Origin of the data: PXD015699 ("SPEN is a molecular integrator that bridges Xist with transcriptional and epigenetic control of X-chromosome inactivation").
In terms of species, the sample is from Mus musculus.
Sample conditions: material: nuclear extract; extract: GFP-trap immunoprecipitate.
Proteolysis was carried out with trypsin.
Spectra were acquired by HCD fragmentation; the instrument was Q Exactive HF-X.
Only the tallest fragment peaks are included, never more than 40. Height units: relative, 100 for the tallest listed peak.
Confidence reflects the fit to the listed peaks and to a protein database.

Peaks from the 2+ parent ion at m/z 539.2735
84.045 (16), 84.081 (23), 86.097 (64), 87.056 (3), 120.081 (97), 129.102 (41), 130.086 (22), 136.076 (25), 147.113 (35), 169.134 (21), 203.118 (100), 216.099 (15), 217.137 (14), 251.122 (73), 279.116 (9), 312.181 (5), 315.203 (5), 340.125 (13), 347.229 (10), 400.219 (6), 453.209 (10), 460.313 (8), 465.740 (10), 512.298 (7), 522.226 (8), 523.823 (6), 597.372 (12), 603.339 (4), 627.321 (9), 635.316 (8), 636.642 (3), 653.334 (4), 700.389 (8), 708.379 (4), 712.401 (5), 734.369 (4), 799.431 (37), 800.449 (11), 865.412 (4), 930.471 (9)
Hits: {"FMSDHLSIK": "99%"}
Chemical formula: C48H76N12O14S | Calculated mass: 1076.5325 Da | Precursor error: -0.0 ppm | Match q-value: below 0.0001 | From protein: Chromatin remodeling regulator CECR2 (Cecr2, E9Q2Z1) | Order not shown by the fragments: S7-I8
Peaks accounted for:
84.045 16 ?
84.081 23 immonium K-17
86.097 64 immonium L/I
87.056 3 ?
120.081 97 immonium F
129.102 41 y1-18
130.086 22 y1-17
136.076 25 ?
147.113 35 y1
169.134 21 ?
203.118 100 ?
216.099 15 ?
217.137 14 ?
251.122 73 a2
279.116 9 b2
312.181 5 ?
315.203 5 ?
340.125 13 int. SDH
347.229 10 y3
400.219 6 y7^2
453.209 10 int. SDHL
460.313 8 y4
465.740 10 y8^2
512.298 7 ?
522.226 8 ?
523.823 6 ?
597.372 12 y5
603.339 4 ?
627.321 9 ?
635.316 8 ?
636.642 3 ?
653.334 4 ?
700.389 8 ?
708.379 4 ?
712.401 5 y6
734.369 4 ?
799.431 37 y7
800.449 11 ?
865.412 4 ?
930.471 9 y8